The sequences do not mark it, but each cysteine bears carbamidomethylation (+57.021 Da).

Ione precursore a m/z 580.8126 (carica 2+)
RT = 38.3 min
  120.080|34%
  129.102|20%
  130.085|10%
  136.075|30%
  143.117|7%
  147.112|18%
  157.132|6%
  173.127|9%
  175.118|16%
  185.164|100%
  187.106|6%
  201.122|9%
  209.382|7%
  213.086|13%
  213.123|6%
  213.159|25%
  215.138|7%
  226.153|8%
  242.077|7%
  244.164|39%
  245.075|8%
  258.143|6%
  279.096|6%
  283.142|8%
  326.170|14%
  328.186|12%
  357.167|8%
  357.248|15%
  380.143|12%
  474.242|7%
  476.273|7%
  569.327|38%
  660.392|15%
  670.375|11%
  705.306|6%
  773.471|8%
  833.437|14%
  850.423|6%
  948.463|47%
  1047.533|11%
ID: IVN(deam)YTPDLPK
Reliability: 99%
Monoisotopic mass: 1159.6125 Da
Mass error: -1.6 ppm
Species: Homo sapiens
Observed mass: 1159.611 Da
Peak annotations:
- 129.102: y1-18
- 130.085: y1-17
- 136.075: imm Y
- 147.112: y1
- 185.164: a2
- 213.086: int(PD)
- 213.159: b2
- 226.153: y2-18
- 244.164: y2
- 279.096: int(N(deam)Y)
- 326.170: int(PDL)
- 328.186: b3
- 357.248: y3
- 380.143: int(N(deam)YT)
- 569.327: y5
- 670.375: y6
- 833.437: y7
- 948.463: y8
- 1047.533: y9

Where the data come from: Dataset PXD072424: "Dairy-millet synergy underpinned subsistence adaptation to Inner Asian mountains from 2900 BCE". Organism(s): Homo sapiens. Experimental condition: material: dental calculus; extract: EDTA demineralization, FASP tryptic digest. The protein sample was treated with trypsin for digestion. The measurements were made on Q Exactive HF.